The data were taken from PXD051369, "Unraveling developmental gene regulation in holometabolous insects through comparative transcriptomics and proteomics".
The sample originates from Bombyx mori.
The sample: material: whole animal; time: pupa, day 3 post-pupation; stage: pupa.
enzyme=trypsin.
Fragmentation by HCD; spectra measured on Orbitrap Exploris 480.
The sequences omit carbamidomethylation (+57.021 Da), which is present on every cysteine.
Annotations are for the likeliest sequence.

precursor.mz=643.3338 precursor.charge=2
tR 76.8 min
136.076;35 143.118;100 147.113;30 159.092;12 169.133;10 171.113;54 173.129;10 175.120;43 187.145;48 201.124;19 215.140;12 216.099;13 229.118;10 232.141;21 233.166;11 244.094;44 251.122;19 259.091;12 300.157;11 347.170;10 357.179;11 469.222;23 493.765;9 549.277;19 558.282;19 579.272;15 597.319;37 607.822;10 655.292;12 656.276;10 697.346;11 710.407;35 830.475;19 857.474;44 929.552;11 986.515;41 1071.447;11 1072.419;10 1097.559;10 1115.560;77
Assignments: 136.076: imm. Y; 143.118: a2; 171.113: b2; 175.120: y1; 201.124: VE-CO internal; 229.118: VE internal; 259.091: EE internal; 300.157: b3; 469.222: y3; 493.765: y7++; 549.277: y8-H2O++; 558.282: y8++; 597.319: y4; 607.822: y9++; 710.407: y5; 857.474: y6; 986.515: y7; 1097.559: y8-H2O; 1115.560: y8
Candidate: AVEEFLKMYR [0.99]
Monoisotopic mass: 1284.6536 Da
Error: -0.5 ppm
Share of listed intensity explained: 63%
Bonds covered: 8 of 9